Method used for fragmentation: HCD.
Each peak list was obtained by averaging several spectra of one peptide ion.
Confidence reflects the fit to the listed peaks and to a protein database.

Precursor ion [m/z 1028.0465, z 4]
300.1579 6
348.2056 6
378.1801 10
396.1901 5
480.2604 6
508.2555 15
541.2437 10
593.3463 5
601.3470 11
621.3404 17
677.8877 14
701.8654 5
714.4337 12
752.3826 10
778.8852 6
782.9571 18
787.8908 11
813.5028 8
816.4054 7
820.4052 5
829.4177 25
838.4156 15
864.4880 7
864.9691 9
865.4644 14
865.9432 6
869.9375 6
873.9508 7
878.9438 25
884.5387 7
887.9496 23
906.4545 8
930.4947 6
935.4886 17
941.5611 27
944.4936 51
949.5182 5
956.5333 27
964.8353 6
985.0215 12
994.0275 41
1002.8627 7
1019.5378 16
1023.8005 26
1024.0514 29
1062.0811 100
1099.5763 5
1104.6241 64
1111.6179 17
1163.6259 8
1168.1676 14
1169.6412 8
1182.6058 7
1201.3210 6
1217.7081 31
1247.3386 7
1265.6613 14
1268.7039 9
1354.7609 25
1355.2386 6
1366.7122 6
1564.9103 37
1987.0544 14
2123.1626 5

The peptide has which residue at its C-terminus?
Arginine (R)

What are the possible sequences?
1. EGLAHLMLATLDHGDTVLVPNPSYPIHIYGAVIAGAQVR (99%)

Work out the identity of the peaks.
601.3470 (y6); 714.4337 (y7); 813.5028 (y8); 884.5387 (y9); 941.5611 (y10); 1104.6241 (y11); 1217.7081 (y12); 1354.7609 (y13); 677.8877 (y13(2+)); 1564.9103 (y15); 782.9571 (y15(2+)); 864.4880 (y16(2+)); 956.5333 (y18(2+)); 2123.1626 (y20); 1062.0811 (y20(2+)); 1111.6179 (y21(2+)); 1168.1676 (y22(2+)); 1163.6259 (y33(3+)); 1201.3210 (y34(3+)); 300.1579 (b3); 508.2555 (b5); 621.3404 (b6); 752.3826 (b7); 865.4644 (b8); 1265.6613 (b12); 701.8654 (b13(2+)); 787.8908 (b15(2+)); 838.4156 (b16(2+)); 887.9496 (b17(2+)); 944.4936 (b18(2+)); 1987.0544 (b19); 994.0275 (b19(2+)); 1099.5763 (b21(2+)); 964.8353 (b27(3+)); 1019.5378 (b10-H2O); 778.8852 (b15-H2O(2+)); 829.4177 (b16-H2O(2+)); 878.9438 (b17-H2O(2+)); 935.4886 (b18-H2O(2+)); 985.0215 (b19-H2O(2+)); 1182.6058 (b23-H2O(2+)); 480.2604 (a5); 593.3463 (a6); 1023.8005 (precursor-NH3(4+)); 348.2056 (internal-PIH); 396.1901 (internal-PNPS); 1024.0514 (precursor-NH3(4+) M+1)